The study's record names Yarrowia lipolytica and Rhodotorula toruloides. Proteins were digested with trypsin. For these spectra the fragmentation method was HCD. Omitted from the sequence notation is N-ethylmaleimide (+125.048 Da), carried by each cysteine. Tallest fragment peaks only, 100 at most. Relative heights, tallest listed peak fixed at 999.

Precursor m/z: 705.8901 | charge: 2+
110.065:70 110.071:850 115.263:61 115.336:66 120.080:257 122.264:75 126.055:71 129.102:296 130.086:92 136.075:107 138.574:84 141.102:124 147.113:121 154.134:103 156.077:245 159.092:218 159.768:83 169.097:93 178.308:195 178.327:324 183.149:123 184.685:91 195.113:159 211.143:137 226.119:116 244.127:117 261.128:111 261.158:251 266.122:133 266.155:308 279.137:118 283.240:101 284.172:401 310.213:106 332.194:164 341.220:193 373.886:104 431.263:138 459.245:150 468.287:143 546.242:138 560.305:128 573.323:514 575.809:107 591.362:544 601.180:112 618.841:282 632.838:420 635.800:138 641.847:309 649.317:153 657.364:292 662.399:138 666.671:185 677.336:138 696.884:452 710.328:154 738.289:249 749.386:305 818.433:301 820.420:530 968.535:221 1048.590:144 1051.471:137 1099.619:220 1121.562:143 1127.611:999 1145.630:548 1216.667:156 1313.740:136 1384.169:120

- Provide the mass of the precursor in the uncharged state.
  1409.766 Da, the result of (m/z minus 1.00728) times 2.

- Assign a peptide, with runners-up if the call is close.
  PPAPGSLEAPPLHK [firm]

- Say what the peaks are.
  m/z 1127.611: b(12)+
m/z 110.071: immonium H
m/z 1145.630: y(11)+
m/z 591.362: y(5)+
m/z 820.420: b(9)+
m/z 573.323: y(11)++
m/z 696.884: precursor-H2O++
m/z 632.838: b(13)++
m/z 284.172: y(2)+
m/z 749.386: b(8)+
m/z 129.102: y(1)-H2O+
m/z 657.364: y(13)++
m/z 1099.619: a(12)+
m/z 195.113: b(2)+
m/z 1216.667: y(12)+
m/z 1048.590: y(10)+
m/z 662.399: y(6)+
m/z 211.143: int PL
m/z 141.102: int PA-CO
m/z 183.149: int PL-CO
m/z 147.113: y(1)+
m/z 226.119: int APG
m/z 169.097: int PA
m/z 130.086: y(1)-NH3+

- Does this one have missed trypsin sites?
  It has none.

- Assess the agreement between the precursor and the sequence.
  Theory gives m/z 705.8906; the error is then -0.7 ppm.

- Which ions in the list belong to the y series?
  y1, y2, y5, y6, y10, y11, y12 and y13.

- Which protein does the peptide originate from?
  BY PROTMAP: gi|472581711|gb|EMS19434.1| sphingosine-1-phosphate phosphatase 1 [Rhodosporidium toruloides NP11] gi|647398325|emb|CDR42128.1| RHTO0S06e10132g1_1 [Rhodosporidium toruloides] (FGENESH: predicted gene_3.585, A0A0K3CBN4, Rhodotorula toruloides), residues 437 to 450; it is shared, with other genes numbering 1.